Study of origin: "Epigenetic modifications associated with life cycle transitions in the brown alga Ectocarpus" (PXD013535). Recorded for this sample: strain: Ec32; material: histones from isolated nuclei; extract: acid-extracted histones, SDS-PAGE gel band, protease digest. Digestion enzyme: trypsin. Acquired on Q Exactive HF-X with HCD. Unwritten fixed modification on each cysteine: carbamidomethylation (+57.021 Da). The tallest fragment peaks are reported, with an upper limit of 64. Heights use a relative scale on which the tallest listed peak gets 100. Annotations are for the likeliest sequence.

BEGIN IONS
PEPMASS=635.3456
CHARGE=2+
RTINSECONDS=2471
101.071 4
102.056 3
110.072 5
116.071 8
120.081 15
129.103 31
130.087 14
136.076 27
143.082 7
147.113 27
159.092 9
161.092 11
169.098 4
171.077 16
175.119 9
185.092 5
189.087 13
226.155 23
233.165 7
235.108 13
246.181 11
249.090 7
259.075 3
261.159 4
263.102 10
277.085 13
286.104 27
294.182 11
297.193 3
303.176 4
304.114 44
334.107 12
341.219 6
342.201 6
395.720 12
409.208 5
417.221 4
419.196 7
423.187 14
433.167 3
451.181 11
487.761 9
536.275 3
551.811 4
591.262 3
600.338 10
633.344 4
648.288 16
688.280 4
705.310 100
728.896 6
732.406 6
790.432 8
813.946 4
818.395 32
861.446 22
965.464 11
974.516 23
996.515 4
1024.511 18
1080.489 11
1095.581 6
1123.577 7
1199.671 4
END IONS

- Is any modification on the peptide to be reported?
  No, nothing to report.

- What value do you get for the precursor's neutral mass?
  The neutral mass is 1268.677 Da, from (m/z − 1.00728) × 2.

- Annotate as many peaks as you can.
  102.06 imm E
120.08 imm F
129.10 y1-H2O
130.09 y1-NH3
136.08 imm Y
147.11 y1
246.18 y2
732.41 b6
861.45 b7
996.52 a8
1024.51 b8
1095.58 a9
1123.58 b9

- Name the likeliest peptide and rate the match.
  FRETVVEYVK, 0.98
Likely interfering peptide: M(+15.99)EGIWAPKPSPGPHLNR, 3+, precursor 634.99. Ions: y1 175.12, b2 277.09, b3 334.11, y7 790.43, y9 974.52, y11 1199.67